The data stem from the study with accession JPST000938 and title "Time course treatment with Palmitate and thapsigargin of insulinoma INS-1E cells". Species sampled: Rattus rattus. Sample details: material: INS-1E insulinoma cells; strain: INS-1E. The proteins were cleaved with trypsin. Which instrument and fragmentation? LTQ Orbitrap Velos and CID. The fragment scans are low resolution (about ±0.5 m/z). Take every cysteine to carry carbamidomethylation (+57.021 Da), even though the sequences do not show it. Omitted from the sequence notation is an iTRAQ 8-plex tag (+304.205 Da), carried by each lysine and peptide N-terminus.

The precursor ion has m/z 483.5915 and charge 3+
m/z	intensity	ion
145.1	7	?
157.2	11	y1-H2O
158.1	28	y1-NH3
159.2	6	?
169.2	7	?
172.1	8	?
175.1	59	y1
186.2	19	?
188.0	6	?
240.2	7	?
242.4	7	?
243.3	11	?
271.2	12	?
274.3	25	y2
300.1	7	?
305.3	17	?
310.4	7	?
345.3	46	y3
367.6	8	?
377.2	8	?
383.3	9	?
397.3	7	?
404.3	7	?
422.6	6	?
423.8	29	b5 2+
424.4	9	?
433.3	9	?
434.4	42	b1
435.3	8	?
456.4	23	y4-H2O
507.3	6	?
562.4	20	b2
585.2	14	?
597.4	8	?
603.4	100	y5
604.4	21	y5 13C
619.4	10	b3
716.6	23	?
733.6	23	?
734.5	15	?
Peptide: EQGNIEEAVR
Probability: 99%
PTMs: only the fixed ones; Matched intensity: 59%; Bond coverage: 7 of 9; Order not fixed by the main ion series: N4-I5